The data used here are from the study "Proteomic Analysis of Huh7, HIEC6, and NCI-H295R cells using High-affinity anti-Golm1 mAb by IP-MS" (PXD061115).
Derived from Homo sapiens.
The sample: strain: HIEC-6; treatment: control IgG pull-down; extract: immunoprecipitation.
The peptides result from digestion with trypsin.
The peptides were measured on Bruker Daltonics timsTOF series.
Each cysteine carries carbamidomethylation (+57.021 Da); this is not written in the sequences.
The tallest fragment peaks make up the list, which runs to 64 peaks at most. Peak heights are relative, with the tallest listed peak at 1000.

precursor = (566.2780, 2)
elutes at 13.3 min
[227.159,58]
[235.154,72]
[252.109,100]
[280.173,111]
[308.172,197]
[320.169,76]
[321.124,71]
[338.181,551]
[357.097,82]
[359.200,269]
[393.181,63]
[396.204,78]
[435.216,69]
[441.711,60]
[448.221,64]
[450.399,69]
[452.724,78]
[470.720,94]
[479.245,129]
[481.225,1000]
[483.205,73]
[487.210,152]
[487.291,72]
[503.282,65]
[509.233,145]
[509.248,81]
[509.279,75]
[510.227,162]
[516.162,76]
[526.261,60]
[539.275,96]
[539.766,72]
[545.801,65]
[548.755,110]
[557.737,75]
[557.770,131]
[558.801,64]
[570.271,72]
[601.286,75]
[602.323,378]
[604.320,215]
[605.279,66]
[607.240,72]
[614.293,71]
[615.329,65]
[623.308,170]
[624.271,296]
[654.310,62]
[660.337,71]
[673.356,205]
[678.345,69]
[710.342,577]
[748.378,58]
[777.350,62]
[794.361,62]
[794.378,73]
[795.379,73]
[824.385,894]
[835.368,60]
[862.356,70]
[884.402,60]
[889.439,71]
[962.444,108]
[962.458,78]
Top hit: GIHNSIGDYR (0.99)
Modified residues: none | Monoisotopic mass: 1130.5469 Da | Precursor error: -4.8 ppm | Bonds covered: 6 of 9 | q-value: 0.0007 | From protein: Desmoplakin (DSP, P15924) | Protein positions: 223-232 | Protein's organism: Homo sapiens | Neutral mass: 1130.541 Da | Stretches of unproven order: G1-I2, G7-D8, Y9-R10
Ion assignments: 338.181 y2, 510.227 y4, 623.308 y5, 710.342 y6, 824.385 y7, 481.225 y8++, 308.172 b3, 509.248 b5, 794.378 b8, 320.169 y2-H2O, 604.320 b6-H2O, 777.350 b8-NH3, 280.173 a3, 557.770 precursor-NH3++, 252.109 internal HN, 795.379 b8 isotope